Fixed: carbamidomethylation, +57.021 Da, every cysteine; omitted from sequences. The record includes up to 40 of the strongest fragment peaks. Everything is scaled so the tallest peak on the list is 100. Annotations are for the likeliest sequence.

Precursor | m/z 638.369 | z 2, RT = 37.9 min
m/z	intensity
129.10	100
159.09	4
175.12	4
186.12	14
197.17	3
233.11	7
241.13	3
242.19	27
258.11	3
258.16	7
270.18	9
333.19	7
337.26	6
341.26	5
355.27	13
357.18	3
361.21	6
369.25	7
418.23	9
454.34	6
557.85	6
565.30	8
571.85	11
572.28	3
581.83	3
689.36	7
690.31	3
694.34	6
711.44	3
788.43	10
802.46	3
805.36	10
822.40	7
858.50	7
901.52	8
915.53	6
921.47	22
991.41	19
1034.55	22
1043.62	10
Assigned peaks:
233.11  y(2)
361.21  y(3)
418.23  y(4)
565.30  y(5)
694.34  y(6)
822.40  y(7)
921.47  y(8)
1034.55  y(9)
581.83  y(10)^2
242.19  b(2)
355.27  b(3)
454.34  b(4)
711.44  b(6)
858.50  b(7)
915.53  b(8)
1043.62  b(9)
571.85  b(10)^2
805.36  y(7)-17
337.26  b(3)-18
186.12  internal-GK
258.11  internal-QE
333.19  internal-FGK
341.26  internal-KIV
357.18  internal-VQE
Best match: LKIVQEFGKVD
Conf.: almost certain
Other possibilities: none
Modified residues: none
Share of listed intensity explained: 53%
Bond coverage: 10 of 10
Protein: STAM-binding protein (STAMBP, O95630)
Organism: Homo sapiens
Neutral mass: 1274.723 Da

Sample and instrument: Sample origin: Homo sapiens. Frag. method: HCD.